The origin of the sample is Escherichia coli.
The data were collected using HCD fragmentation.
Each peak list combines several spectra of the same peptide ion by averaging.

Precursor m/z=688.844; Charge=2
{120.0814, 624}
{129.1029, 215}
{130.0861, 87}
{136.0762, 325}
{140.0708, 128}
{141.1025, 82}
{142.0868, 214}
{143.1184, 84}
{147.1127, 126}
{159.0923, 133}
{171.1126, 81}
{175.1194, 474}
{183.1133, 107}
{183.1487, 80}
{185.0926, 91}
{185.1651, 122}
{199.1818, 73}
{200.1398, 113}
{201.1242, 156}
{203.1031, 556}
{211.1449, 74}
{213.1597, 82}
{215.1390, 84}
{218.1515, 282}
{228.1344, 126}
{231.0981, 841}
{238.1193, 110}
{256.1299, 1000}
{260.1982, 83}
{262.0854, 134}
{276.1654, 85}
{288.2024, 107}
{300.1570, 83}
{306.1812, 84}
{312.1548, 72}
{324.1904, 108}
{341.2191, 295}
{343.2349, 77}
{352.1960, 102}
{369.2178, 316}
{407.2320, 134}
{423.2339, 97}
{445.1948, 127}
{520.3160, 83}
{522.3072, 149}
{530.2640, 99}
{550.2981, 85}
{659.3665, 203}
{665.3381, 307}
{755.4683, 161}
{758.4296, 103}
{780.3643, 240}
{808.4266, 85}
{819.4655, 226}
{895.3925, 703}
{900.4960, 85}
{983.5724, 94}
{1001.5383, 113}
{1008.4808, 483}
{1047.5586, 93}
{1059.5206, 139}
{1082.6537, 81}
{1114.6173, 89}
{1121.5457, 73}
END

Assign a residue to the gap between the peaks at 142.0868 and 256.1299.
The gap is 114.0431, which matches asparagine (N), residue mass 114.0429.

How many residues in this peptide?
Its length is 11 residues.

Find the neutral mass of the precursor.
1375.673 Da, i.e. (m/z − 1.00728) × 2.

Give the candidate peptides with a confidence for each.
(+27.99)-INLLDDNQFTR, 99%

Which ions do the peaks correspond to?
175.1194 y1; 276.1654 y2; 423.2339 y3; 665.3381 y5; 780.3643 y6; 895.3925 y7; 1008.4808 y8; 142.0868 b1; 256.1299 b2; 369.2178 b3; 238.1193 b2-H2O; 228.1344 a2; 341.2191 a3; 120.0814 Imm-F

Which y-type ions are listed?
y1, y2, y3, y5, y6, y7 and y8.

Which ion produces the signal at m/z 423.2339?
At m/z 423.2339: y3, corresponding to the last 3 residues (FTR), charge 1+.

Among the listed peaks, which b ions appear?
b1, b2 and b3.